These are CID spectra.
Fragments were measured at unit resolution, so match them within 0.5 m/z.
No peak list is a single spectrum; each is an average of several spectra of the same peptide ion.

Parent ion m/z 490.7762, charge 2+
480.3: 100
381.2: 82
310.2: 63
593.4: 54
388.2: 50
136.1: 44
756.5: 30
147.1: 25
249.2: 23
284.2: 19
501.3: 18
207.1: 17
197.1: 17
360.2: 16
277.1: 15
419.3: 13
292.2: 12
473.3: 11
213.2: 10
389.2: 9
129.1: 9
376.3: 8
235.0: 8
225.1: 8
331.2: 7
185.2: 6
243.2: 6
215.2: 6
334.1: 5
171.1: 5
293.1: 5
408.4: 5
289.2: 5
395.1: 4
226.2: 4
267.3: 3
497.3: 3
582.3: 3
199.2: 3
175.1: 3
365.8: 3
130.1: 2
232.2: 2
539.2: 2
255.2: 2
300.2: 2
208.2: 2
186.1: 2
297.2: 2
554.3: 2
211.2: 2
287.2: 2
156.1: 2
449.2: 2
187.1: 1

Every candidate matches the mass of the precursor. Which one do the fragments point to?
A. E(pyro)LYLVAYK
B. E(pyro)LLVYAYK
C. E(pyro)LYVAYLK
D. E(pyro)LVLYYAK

A: E(pyro)LYLVAYK.

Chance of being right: 99%
Fragment matches:
- 129.1: y1-H2O
- 136.1: immonium Y
- 147.1: y1
- 197.1: a2
- 207.1: b2-H2O
- 225.1: b2
- 292.2: y2-H2O
- 297.2: y5^2
- 310.2: y2
- 360.2: a3
- 381.2: y3
- 388.2: b3
- 389.2: b3 13C
- 473.3: a4
- 480.3: y4
- 501.3: b4
- 582.3: b5-H2O
- 593.4: y5
- 756.5: y6